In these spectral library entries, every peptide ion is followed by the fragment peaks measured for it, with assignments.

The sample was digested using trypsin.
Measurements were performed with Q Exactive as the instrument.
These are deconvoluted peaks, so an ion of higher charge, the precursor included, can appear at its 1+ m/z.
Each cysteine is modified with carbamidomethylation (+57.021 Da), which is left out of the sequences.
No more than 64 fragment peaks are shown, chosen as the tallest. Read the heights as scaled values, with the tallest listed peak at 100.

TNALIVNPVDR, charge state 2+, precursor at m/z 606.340
113.035 = 7
120.082 = 4
129.066 = 14
129.103 = 3
130.087 = 2
133.076 = 3
136.076 = 4
147.113 = 5
157.134 = 5 int(AL-CO)
158.093 = 3 y1-NH3
169.134 = 5 int(PV-CO)
171.077 = 7
172.072 = 5
175.119 = 52 y1
181.061 = 5
185.129 = 5 int(AL)
185.165 = 2
186.087 = 4 int(NA)
188.103 = 6 a2
197.129 = 3 int(PV)
198.088 = 3 b2-H2O
199.072 = 7 b2-NH3
199.182 = 3 int(LI-CO)
201.123 = 2
205.079 = 2
214.119 = 2 int(VN)
215.138 = 3
216.098 = 99 b2
222.103 = 4
227.176 = 2 int(LI)
228.135 = 3
240.114 = 8
242.114 = 9
251.100 = 5
267.002 = 15
268.999 = 6
269.125 = 5 b3-H2O
270.109 = 5 b3-NH3
287.135 = 100 b3
294.143 = 3
299.172 = 4 int(NAL)
311.172 = 4 int(VNP)
312.155 = 5 int(PVD)
337.191 = 2
355.197 = 25
372.226 = 5 a4
382.207 = 4 b4-H2O
383.194 = 8 b4-NH3
400.218 = 20 b4
401.078 = 3
402.083 = 9
431.206 = 2
469.240 = 10 y4-NH3
486.268 = 18 y4
496.282 = 2
583.279 = 8 y5-NH3
600.309 = 31 y5
699.378 = 85 y6
738.357 = 3
783.778 = 2
812.461 = 89 y7
925.547 = 34 y8
996.572 = 24
1058.044 = 2
Assignment confidence: 99%

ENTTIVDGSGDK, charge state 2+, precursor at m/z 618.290
102.055 = 10 a1
110.071 = 13
129.102 = 33 y1-H2O
130.086 = 10 y1-NH3
131.785 = 5
134.409 = 5
147.112 = 26 y1
185.091 = 17
185.165 = 12
199.070 = 7
201.122 = 11
226.081 = 32 b2-H2O
230.112 = 5
244.092 = 18 b2
247.155 = 8
249.099 = 19
258.146 = 6
258.205 = 32
260.539 = 5
267.107 = 7
302.530 = 5
319.160 = 16 y3
327.131 = 14 b3-H2O
343.158 = 6
382.169 = 8
383.152 = 6
392.154 = 24
406.190 = 12 y4
406.393 = 6
410.164 = 47
428.176 = 13 b4-H2O
432.132 = 9
458.189 = 6
463.215 = 58 y5
531.207 = 6
545.746 = 6
578.242 = 40 y6
603.716 = 6
677.307 = 100 y7
772.366 = 10
790.386 = 47 y8
891.430 = 25 y9
992.479 = 13 y10
1142.782 = 6
1172.460 = 9
Assignment confidence: 99%

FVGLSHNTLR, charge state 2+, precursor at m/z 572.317
101.071 = 3
101.108 = 3
104.053 = 7
110.072 = 29 immonium H
120.081 = 94 immonium F
127.086 = 2
129.065 = 2
129.102 = 40
130.086 = 16
136.076 = 22
143.118 = 10 int(GL-CO)
145.098 = 3
147.113 = 39
155.046 = 3
158.094 = 3 y1-NH3
169.098 = 3
171.113 = 5 int(GL)
175.119 = 20 y1
185.165 = 22
187.108 = 32
199.108 = 3
201.123 = 4 int(LS)
203.118 = 19
213.160 = 3
215.103 = 10
219.149 = 55 a2
225.099 = 3 int(SH)
233.164 = 2
243.133 = 4
247.144 = 14 b2
251.121 = 37
260.199 = 3
276.171 = 9 a3
279.116 = 32
294.181 = 68
297.124 = 3
304.166 = 19 b3
320.679 = 8 y5++
338.183 = 5 int(LSH)
355.188 = 3 y6-H2O++
388.217 = 3
389.252 = 5 y3
395.204 = 6 int(GLSH)
425.223 = 7
434.188 = 2
466.221 = 3
498.782 = 8 y9++
503.289 = 5 y4
504.279 = 2 b5
525.278 = 2
535.245 = 3
618.355 = 6
623.331 = 5 b6-H2O
629.723 = 3
640.350 = 12 y5
686.324 = 8
688.340 = 6
727.385 = 46 y6
786.359 = 3
801.349 = 6
880.466 = 3 y8-NH3
897.489 = 100 y8
930.392 = 11
931.427 = 16
Assignment confidence: 99%

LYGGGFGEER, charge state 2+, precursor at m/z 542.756
101.071 = 2
110.071 = 5
115.086 = 3
119.049 = 3
120.080 = 11 immonium F
129.102 = 7
130.086 = 4
132.101 = 4
136.075 = 100 immonium Y
141.101 = 10
143.117 = 2
147.112 = 7
158.091 = 2 y1-NH3
159.112 = 13
167.081 = 2
169.096 = 23
175.118 = 16 y1
180.062 = 3
185.091 = 2
185.164 = 18
187.106 = 5
193.096 = 5 int(YG-CO)
197.089 = 2
197.127 = 3
200.102 = 2
201.085 = 5
201.122 = 12
213.159 = 13
215.137 = 5
217.080 = 2
218.113 = 2
221.090 = 3 int(YG)
225.122 = 2
229.116 = 5
242.148 = 4
243.094 = 19
243.131 = 4
245.185 = 3
249.158 = 48 a2
277.153 = 6 b2
282.109 = 5
298.138 = 56
300.187 = 2
304.160 = 11 y2
312.114 = 7
314.131 = 11
314.168 = 2
330.126 = 39
331.196 = 3
383.227 = 11
411.222 = 16
443.208 = 2
485.281 = 10
490.222 = 7 y4
598.365 = 2
637.291 = 4 y5
685.390 = 2
694.311 = 4 y6
751.330 = 8 y7
782.447 = 10
791.323 = 3 y8-NH3
808.353 = 88 y8
971.420 = 9 y9
972.405 = 4
Assignment confidence: 99%

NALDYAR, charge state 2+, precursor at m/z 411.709
110.072 = 5
112.087 = 4 immonium R-NH3
113.071 = 17
114.067 = 3
115.050 = 10
115.087 = 3
116.071 = 5
120.081 = 5
124.040 = 5
129.102 = 9
130.086 = 4
133.076 = 4
136.075 = 32 immonium Y
140.081 = 3
141.065 = 41
147.112 = 8
157.133 = 10 int(AL-CO)
158.092 = 100 a2
159.077 = 2
169.061 = 5 b2-NH3
173.129 = 2
175.118 = 44 y1
179.064 = 4
183.112 = 6
185.128 = 3 int(AL)
186.087 = 32 b2
187.144 = 6
191.064 = 12
195.113 = 7
201.122 = 9
207.112 = 7 int(YA-CO)
212.103 = 3
223.107 = 2
229.130 = 13 y2-NH3
234.145 = 2
235.108 = 6 int(YA)
237.123 = 13
240.134 = 7
246.155 = 15 y2
251.101 = 9 int(DY-CO)
265.119 = 6
279.096 = 6 int(DY)
281.160 = 3 b3-H2O
282.145 = 4 b3-NH3
296.658 = 3
299.172 = 8 b3
319.169 = 2 y5++
359.680 = 4
374.180 = 2
392.188 = 9 y3-NH3
409.218 = 92 y3
418.225 = 2
455.194 = 2
507.219 = 3 y4-NH3
524.244 = 87 y4
534.230 = 3
592.309 = 2
620.303 = 2 y5-NH3
637.328 = 69 y5
647.315 = 4
708.362 = 12 y6
709.354 = 6
718.349 = 22
788.356 = 13
Assignment confidence: 99%

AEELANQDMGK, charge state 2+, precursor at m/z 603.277
102.055 = 18 immonium E
103.665 = 4
106.061 = 5
106.308 = 4
106.514 = 4
128.070 = 4
129.066 = 4
129.102 = 12 y1-H2O
130.086 = 12 y1-NH3
136.904 = 5
143.517 = 4
147.114 = 9 y1
155.081 = 28
172.035 = 5
173.092 = 84 a2
187.144 = 13
197.129 = 5
201.087 = 100 b2
204.134 = 20 y2
215.139 = 40 int(EL-CO)
226.082 = 5
243.134 = 10 int(EL)
259.092 = 9 int(EE)
260.197 = 21
279.190 = 5
281.161 = 4
330.129 = 27 b3
335.175 = 22 y3
344.181 = 25
354.166 = 4
371.228 = 13
389.246 = 5
450.202 = 14 y4
452.231 = 4
536.077 = 7
558.894 = 5
561.233 = 6 y5-NH3
642.063 = 5
692.295 = 25 y6
763.336 = 48 y7
777.623 = 5
876.408 = 21 y8
1005.454 = 6 y9
Assignment confidence: 99%